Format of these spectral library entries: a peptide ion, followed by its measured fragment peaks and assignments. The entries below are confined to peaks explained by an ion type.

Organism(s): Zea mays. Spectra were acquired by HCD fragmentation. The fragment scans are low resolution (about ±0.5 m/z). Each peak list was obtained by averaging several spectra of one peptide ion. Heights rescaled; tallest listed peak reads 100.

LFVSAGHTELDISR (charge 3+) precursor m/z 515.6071
[
• 175.1 — 33 y1
• 245.2 — 8 y2-NH3
• 485.9 — 34 y8^2
• 575.4 — 10 b6
• 603.4 — 27 y5
• 714.5 — 6 y6-H2O
• 732.5 — 40 y6
• 733.5 — 13 y6 13C
• 815.5 — 10 y7-H2O
• 833.5 — 100 y7
• 834.5 — 28 y7 13C
• 1098.6 — 12 y10
• 1185.7 — 17 y11
• 1186.7 — 8 y11 13C
]
Certainty: almost certain, 99%